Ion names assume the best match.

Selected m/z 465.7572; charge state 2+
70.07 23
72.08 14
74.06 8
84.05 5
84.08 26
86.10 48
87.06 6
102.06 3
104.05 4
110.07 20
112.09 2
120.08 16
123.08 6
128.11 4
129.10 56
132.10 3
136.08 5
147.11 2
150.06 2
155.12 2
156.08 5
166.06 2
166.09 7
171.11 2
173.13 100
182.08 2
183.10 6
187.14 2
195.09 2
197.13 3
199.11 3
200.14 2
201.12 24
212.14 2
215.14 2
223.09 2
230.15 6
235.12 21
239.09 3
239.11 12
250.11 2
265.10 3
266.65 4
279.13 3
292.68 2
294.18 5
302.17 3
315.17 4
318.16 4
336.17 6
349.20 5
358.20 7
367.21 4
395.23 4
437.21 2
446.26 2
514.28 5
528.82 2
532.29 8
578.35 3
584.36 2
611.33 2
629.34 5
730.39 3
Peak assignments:
y1 166.09
y2 294.18
y3 395.23
y4 532.29
y4^2+ 266.65
y5 629.34
y5^2+ 315.17
y6 730.39
b2 201.12
b3 302.17
y4-H2O 514.28
y5-H2O 611.33
a2 173.13
internal-TP-CO 171.11
internal-IT-CO 187.14
internal-IT-H2O 197.13
internal-TP 199.11
internal-TK-H2O 212.14
internal-IT 215.14
internal-TK 230.15
internal-PH 235.12
internal-HT 239.11
internal-TPH-H2O 318.16
internal-TPH 336.17
internal-HTK-H2O 349.20
internal-HTK 367.21
internal-TPHT 437.21
immonium P 70.07
immonium T 74.06
immonium K-NH3 84.08
immonium L/I 86.10
immonium H 110.07
immonium F 120.08
Putative peptide: SITPHTKF
P(correct): 99%
Lower-ranked matches: none found
PTMs: none
Formula: C43H67N11O12
Monoisotopic mass: 929.4971 Da
Precursor mass error: +3.0 ppm
Bonds covered: 6 of 7
Protein: Elongation factor Tu (tufB, A0A0K2G9S8)
Protein positions: 305-312
Neutral mass: 929.500 Da
Specificity: one end was not made by the enzyme

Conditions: Sample organism: Nitrospira moscoviensis. Experimental condition: strain: M-1; genome: NZ_CP011801.1; material: cells; medium: NOB mineral salts medium with nitrite; setting: membrane bioreactor, steady state; extract: membrane protein fraction (DDM solubilised). Digested with chymotrypsin. What were the spectra measured on? Q Exactive.